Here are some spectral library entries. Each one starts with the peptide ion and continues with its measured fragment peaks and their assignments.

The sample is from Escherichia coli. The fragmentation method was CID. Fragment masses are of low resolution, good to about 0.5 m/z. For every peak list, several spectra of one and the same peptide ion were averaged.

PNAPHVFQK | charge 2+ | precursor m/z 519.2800
<pre>
167.1, Intensität 4
212.1, Intensität 35 [b(2)]
213.0, Intensität 3
235.2, Intensität 5
257.1, Intensität 4 [y(2)-H2O]
258.2, Intensität 6
265.1, Intensität 9 [b(3)-H2O]
266.2, Intensität 4
275.2, Intensität 4 [y(2)]
276.1, Intensität 4
283.1, Intensität 42 [b(3)]
284.1, Intensität 5
329.9, Intensität 3
331.2, Intensität 3
378.2, Intensität 6
391.0, Intensität 3
404.3, Intensität 3
405.2, Intensität 3
413.8, Intensität 4
422.2, Intensität 32 [y(3)]
423.4, Intensität 6 [y(3) isotope]
437.9, Intensität 3
446.4, Intensität 8 [b(8) 2+]
453.4, Intensität 3
455.2, Intensität 4
462.2, Intensität 4
470.9, Intensität 19 [y(8) 2+]
474.2, Intensität 5
475.4, Intensität 8
476.4, Intensität 7
483.3, Intensität 4
489.3, Intensität 6
490.3, Intensität 4
491.3, Intensität 3
499.3, Intensität 6
500.3, Intensität 19 [b(5)-NH3]
501.5, Intensität 25
502.3, Intensität 22
503.3, Intensität 4
510.6, Intensität 99 [precursor-H2O 2+]
511.3, Intensität 29
588.2, Intensität 3
599.3, Intensität 6 [b(6)-NH3]
616.2, Intensität 33 [b(6)]
617.2, Intensität 9 [b(6) isotope]
658.4, Intensität 8 [y(5)]
737.4, Intensität 5
746.3, Intensität 3 [b(7)-NH3]
755.3, Intensität 100 [y(6)]
756.3, Intensität 36 [y(6) isotope]
757.5, Intensität 3
763.3, Intensität 13 [b(7)]
764.4, Intensität 5 [b(7) isotope]
810.4, Intensität 3
826.3, Intensität 43 [y(7)]
827.3, Intensität 17 [y(7) isotope]
874.4, Intensität 6 [b(8)-NH3]
891.3, Intensität 21 [b(8)]
892.3, Intensität 12 [b(8) isotope]
909.2, Intensität 4
940.3, Intensität 9 [y(8)]
941.5, Intensität 3
951.3, Intensität 8
952.3, Intensität 3
</pre>
Posterior probability: 99%